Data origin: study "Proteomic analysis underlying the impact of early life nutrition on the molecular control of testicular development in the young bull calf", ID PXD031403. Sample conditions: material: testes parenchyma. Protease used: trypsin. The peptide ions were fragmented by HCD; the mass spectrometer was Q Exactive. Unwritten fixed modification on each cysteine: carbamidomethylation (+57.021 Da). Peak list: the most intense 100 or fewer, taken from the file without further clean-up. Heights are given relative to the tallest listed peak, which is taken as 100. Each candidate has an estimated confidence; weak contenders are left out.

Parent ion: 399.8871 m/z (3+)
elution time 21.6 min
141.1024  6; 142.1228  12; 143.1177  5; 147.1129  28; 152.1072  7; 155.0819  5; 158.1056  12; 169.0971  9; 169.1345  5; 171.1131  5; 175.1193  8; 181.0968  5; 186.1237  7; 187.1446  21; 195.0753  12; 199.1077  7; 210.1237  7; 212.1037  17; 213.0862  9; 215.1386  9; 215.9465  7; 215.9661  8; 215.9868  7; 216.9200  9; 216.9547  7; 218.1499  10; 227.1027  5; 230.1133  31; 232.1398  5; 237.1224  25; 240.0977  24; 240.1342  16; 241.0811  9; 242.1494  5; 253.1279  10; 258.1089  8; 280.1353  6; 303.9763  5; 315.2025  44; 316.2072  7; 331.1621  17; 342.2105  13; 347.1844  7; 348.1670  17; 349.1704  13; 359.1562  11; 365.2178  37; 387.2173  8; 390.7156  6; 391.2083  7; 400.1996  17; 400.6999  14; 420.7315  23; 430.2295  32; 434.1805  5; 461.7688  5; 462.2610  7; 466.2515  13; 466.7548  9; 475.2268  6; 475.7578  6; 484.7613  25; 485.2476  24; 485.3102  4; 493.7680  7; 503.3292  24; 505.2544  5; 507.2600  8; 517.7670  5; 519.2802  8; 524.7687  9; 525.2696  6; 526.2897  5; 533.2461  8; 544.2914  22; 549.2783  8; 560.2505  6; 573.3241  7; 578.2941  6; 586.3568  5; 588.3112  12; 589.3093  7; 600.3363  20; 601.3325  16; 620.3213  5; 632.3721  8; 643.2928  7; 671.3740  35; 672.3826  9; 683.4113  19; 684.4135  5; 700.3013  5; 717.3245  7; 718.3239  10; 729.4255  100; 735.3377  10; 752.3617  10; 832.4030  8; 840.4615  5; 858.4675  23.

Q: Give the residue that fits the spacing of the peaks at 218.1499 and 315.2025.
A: A gap of 97.0526 fits proline (P), residue mass 97.0528.

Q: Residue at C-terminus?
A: That is lysine (K).

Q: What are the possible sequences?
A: EQEKPTGLPAK
Confidence: very high, 99%

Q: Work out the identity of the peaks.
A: 147.1129 y1; 158.1056 y3^2; 218.1499 y2; 230.1133 a2; 240.0977 b2-18; 241.0811 b2-17; 258.1089 b2; 315.2025 y3; 316.2072 y3 iso1; 342.2105 y7^2; 348.1670 b6-18^2; 359.1562 a3; 461.7688 y9-18^2; 462.2610 y9-17^2; 485.3102 y5; 517.7670 b10-17^2; 526.2897 y10-17^2; 586.3568 y6; 683.4113 y7; 684.4135 y7 iso1; 752.3617 b7-18

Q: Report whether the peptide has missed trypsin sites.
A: There are none.

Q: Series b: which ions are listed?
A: b2.

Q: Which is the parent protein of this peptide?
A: Allograft inflammatory factor 1 (AIF1, Q9BDK2), residues 130 to 140.

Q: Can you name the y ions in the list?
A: y1, y2, y3, y5, y6 and y7.